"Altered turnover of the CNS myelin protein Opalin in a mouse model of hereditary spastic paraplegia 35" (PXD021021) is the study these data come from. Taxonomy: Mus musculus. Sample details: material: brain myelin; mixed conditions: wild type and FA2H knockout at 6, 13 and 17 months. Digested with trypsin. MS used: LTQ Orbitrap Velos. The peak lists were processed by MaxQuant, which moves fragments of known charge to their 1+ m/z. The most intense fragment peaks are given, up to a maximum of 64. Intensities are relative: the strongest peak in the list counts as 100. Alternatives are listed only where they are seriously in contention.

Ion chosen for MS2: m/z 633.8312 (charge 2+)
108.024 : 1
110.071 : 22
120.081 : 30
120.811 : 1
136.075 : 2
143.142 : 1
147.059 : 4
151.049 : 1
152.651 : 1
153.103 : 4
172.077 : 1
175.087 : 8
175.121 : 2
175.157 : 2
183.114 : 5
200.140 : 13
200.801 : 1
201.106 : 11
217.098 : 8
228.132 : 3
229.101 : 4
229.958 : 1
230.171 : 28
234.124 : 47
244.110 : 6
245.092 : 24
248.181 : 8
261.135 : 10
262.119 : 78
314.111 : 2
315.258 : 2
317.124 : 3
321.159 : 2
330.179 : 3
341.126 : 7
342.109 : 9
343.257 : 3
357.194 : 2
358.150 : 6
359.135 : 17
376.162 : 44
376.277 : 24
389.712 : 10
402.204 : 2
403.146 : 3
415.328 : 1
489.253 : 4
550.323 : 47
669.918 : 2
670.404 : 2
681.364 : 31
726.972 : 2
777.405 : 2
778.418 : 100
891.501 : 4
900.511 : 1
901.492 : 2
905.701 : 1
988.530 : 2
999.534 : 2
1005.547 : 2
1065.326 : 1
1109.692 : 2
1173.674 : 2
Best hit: NFNLPMC[Propionamide]K[TMT6plex] - 99%
Molecular formula: C53[13C]4H92N13[15N]O14S2 | Calculated monoisotopic mass: 1265.6463 Da | Error: +1.2 ppm | Share of listed intensity explained: 76% | Bond coverage: 6 of 7 | Source protein: Succinyl-CoA:3-ketoacid coenzyme A transferase 1, mitochondrial (Oxct1, Q9D0K2) | Protein positions: 229-236 | Stretches of unproven order: N1-F2
Peak annotations: 120.081: imm. F; 201.106: internal PM-CO; 229.101: internal PM; 230.171: intact tag; 234.124: a2; 244.110: b2-H2O; 245.092: b2-NH3; 262.119: b2; 358.150: b3-H2O; 359.135: b3-NH3; 376.162: b3; 376.277: y1; 389.712: y4^2+; 403.146: internal PMC[Propionamide]; 550.323: y2; 681.364: y3; 778.418: y4; 891.501: y5; 1005.547: y6